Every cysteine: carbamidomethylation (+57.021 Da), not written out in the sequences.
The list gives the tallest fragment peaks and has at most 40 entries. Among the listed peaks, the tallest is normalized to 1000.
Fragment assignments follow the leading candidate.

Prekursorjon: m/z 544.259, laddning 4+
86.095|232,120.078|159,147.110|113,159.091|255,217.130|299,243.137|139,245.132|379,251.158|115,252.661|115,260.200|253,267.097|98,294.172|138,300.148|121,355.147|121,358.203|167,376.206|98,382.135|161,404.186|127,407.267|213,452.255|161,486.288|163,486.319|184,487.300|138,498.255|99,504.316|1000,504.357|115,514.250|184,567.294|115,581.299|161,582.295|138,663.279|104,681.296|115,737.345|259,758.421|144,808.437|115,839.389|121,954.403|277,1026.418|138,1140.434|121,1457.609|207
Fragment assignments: 147.110 y1, 260.200 y2, 407.267 y3, 504.316 y4, 252.661 y4²⁺, 1457.609 b12, 487.300 y4-NH3, 382.135 internal-DEH, 86.095 Imm-L/I, 120.078 Imm-F, 159.091 Imm-W
Matches: {"SGTWWDEHLSEENVPFIK": "strong"}
Modifications: none
Molecular formula: C100H140N24O31
Matched intensity: 39%
Precursor neutral mass: 2173.007 Da
Order taken from the database: S1-E12, N13-V14

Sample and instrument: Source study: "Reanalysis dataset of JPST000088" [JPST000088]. The biological source of the sample is Homo sapiens. Digestion of the proteins employed trypsin. Analysis was carried out on TripleTOF 5600.